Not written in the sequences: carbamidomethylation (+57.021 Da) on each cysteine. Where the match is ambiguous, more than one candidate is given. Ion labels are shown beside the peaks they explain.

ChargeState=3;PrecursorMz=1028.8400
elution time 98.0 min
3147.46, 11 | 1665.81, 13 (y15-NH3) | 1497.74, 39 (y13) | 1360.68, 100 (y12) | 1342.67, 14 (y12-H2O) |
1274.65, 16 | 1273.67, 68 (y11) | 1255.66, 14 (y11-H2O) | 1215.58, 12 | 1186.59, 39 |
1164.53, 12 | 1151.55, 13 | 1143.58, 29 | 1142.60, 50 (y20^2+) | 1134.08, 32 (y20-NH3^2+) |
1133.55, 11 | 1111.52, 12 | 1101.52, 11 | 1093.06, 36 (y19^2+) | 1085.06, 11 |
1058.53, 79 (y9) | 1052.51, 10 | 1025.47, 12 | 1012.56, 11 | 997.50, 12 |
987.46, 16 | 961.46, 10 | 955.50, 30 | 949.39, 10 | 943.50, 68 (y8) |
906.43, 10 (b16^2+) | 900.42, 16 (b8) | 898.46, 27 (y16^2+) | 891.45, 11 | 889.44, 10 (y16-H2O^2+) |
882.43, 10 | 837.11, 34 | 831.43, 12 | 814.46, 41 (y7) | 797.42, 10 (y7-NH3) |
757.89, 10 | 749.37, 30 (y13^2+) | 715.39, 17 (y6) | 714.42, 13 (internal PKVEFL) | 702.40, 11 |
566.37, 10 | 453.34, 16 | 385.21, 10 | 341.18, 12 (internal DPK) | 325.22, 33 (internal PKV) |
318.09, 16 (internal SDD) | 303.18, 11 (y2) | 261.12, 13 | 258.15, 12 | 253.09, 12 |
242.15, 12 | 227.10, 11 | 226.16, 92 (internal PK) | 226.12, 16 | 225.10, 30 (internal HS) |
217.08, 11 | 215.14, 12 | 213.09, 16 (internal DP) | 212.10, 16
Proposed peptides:
#1 [Gln->pyro-Glu]-QFSDDPKVEFLLNAHSSKDEVQNAVQR (90%)
Mods: cyclisation to pyroglutamate on the N-terminus
Chemical formula: C134H206N38O46
Calculated monoisotopic mass: 3083.4948 Da
Error: +1.1 ppm
Intensity explained: 63%
Bonds covered: 11 of 26
From protein: Collagen alpha-3(VI) chain (COL6A3, P12111)
Taxon: Homo sapiens
Neutral mass: 3083.498 Da
Order not shown by the fragments: Q1-K7, E9-L11, L12-A14, S17-K18, Q22-V25, Q26-R27

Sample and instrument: Sample origin: Homo sapiens. The sample: material: lymph node metastasis tissue; clinical group: metastatic melanoma; extract: tryptic peptides, SCX fractionated; method: nano-LC C18, Q Exactive top10 DDA; fraction: SCX fraction 500 mM KCl. Fragmentation method: HCD.